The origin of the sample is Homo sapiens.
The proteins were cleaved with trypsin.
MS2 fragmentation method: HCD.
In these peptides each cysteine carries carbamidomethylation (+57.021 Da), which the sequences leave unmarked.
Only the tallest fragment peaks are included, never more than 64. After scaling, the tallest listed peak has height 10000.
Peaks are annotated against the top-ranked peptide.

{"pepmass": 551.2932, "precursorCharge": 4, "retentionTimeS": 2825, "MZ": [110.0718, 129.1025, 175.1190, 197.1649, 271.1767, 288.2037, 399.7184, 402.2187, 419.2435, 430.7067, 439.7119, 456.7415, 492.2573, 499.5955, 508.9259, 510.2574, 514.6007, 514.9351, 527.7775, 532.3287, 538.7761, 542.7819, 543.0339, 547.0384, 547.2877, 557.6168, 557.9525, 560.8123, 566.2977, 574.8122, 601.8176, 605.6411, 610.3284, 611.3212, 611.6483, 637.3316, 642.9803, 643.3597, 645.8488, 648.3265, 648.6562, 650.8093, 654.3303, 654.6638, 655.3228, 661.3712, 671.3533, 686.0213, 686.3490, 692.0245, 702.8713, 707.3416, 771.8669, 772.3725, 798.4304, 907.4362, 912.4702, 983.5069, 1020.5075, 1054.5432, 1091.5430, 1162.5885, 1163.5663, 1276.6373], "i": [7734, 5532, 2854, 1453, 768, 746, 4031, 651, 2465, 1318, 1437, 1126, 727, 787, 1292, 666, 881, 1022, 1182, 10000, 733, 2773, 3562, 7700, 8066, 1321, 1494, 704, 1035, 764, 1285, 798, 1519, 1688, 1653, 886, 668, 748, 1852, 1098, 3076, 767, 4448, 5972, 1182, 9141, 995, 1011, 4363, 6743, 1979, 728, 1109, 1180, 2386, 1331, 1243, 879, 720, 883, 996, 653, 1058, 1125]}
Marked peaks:
175.12 → y1+
288.20 → y2+
419.24 → y3+
532.33 → y4+
661.37 → y5+
798.43 → y6+
399.72 → y6++
912.47 → y7+
456.74 → y7++
983.51 → y8+
492.26 → y8++
1054.54 → y9+
527.78 → y9++
611.32 → y15+++
654.33 → y16+++
692.02 → y17+++
574.81 → b9++
610.33 → b10++
645.85 → b11++
702.87 → b12++
514.60 → b13+++
557.62 → b14+++
271.18 → y2-NH3+
643.36 → y5-H2O+
566.30 → b9-NH3++
601.82 → b10-NH3++
637.33 → b11-NH3++
547.04 → p-NH3++++
110.07 → imm. H
514.94 → b13+++ 13C
547.29 → p-NH3++++ 13C
557.95 → b14+++ 13C
654.66 → y16+++ 13C
Interpretation: KLEERFMTLAANHELMLR 99%
Molecular formula: C96H160N28O27S2; Calculated mass: 2201.1449 Da; Source protein: Coiled-coil domain-containing protein 89 (CCDC89, Q8N998); Residues: 121-138; Species: Homo sapiens